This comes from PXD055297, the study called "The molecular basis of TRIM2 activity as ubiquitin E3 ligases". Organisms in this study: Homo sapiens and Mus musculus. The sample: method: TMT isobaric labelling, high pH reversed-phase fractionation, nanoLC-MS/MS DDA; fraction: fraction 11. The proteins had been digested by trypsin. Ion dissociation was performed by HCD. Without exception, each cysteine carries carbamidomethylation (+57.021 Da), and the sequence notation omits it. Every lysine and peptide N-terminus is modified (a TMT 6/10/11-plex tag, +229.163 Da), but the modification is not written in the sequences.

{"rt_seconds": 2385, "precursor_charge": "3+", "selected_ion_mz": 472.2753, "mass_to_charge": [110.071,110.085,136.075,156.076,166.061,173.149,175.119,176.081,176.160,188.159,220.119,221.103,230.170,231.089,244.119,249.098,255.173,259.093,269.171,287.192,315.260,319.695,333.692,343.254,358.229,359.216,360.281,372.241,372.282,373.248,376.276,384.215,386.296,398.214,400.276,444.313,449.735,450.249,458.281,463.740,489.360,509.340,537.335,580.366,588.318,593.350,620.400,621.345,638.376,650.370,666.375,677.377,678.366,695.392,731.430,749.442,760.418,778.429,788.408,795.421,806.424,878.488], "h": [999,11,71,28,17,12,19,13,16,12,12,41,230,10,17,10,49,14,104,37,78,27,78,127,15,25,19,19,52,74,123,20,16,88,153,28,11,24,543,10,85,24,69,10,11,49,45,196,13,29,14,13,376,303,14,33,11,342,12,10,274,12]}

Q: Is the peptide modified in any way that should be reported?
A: No, none to report.

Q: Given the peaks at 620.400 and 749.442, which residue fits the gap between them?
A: Gap: 129.042 | Match: glutamate (E) | Residue mass: 129.043

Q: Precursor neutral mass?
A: Multiplying (m/z − 1.00728) by 3 gives a neutral mass of 1413.804 Da.

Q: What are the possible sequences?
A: GIHEEMLK, probability 99%

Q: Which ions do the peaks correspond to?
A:
376.276,y1
489.360,y2
620.400,y3
749.442,y4
878.488,y5
287.192,b1
400.276,b2
537.335,b3
269.171,b3++
666.375,b4
333.692,b4++
795.421,b5
398.214,b5++
731.430,y4-H2O
372.282,a2
509.340,a3
110.071,immonium H
230.170,tag ion

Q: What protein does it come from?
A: Protein arginine N-methyltransferase 1 (PRMT1, Q99873, Homo sapiens), residues 61 to 68; number of other genes with the same peptide: 5.

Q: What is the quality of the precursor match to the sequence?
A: The error is -1.1 ppm relative to the theoretical m/z of 472.2758.

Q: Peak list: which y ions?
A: y1, y2, y3, y4 and y5.